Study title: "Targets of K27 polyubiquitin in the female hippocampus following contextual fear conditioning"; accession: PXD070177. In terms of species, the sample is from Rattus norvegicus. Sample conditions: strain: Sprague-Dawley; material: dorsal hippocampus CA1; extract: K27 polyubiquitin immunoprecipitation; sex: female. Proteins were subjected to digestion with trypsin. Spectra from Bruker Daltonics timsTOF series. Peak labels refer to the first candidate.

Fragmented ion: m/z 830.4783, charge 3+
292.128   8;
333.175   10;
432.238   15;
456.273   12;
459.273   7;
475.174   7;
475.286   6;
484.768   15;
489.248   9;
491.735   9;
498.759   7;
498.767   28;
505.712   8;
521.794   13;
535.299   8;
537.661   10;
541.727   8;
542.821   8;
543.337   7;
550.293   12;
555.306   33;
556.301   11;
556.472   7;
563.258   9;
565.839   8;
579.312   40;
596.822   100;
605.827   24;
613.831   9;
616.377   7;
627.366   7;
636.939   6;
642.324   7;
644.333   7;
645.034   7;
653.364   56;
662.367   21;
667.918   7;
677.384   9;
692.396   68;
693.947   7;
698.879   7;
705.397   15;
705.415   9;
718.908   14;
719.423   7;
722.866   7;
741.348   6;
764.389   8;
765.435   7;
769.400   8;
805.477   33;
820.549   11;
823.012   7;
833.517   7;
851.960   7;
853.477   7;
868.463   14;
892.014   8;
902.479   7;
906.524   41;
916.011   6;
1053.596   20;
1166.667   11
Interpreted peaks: int(YQ) (292.128), y3 (333.175), y4 (432.238), int(TLIF) (475.286), b9 2+ (498.767), b5 (535.299), b10 2+ (555.306), y5 (579.312), b11-H2O 2+ (596.822), b11 2+ (605.827), b12-H2O 2+ (653.364), b12 2+ (662.367), y6 (692.396), b7 (705.397), b13 2+ (718.908), y7 (805.477), b8 (868.463), y8 (906.524), y9 (1053.596), y10 (1166.667)
Candidate sequences:
* NILGHAVYQLTLIFTLLFVGEK (confidence 99%)
Elemental formula: C120H189N27O30
Monoisotopic mass: 2488.4094 Da
Precursor mass error: +1.5 ppm
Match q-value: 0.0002
Taxon: Rattus norvegicus
Residues the ladder does not order: N1-H5, A6-V7, G20-K22